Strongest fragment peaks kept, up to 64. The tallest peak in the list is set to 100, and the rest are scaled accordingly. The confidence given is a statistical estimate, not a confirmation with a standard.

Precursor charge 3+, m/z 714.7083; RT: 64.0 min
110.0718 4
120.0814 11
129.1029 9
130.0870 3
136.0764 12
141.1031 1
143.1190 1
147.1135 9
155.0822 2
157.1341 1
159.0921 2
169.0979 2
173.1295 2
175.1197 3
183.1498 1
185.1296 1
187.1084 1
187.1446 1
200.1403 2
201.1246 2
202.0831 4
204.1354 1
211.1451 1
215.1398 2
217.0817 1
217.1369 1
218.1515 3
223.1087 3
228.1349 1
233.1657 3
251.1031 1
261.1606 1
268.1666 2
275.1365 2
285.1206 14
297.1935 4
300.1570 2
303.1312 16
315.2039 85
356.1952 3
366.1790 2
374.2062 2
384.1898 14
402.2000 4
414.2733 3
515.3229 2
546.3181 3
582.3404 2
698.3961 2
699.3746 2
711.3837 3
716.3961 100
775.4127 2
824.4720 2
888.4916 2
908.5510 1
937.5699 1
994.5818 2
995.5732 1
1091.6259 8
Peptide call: YSSEATLADLPGLIEGAHLGK
Confidence in the match: strong
Mods: none
Calculated monoisotopic mass: 2141.1004 Da
Intensity explained: 18%
Backbone bonds with an ion: 8 of 20
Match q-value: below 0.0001
Order not fixed by the main ion series: Y1-S2, S3-L10, G12-L13, G16-L19
Peak identities:
110.0718: H immonium
129.1029: y1-H2O
130.0870: y1-NH3
136.0764: Y immonium
147.1135: y1
187.1084: y2-NH3
204.1354: y2
223.1087: a2
251.1031: b2
356.1952: y7++
546.3181: y11++
582.3404: y6
711.3837: y7
824.4720: y8
994.5818: y10
1091.6259: y11

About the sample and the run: Peptides were produced with trypsin as the protease. Fragmentation by HCD.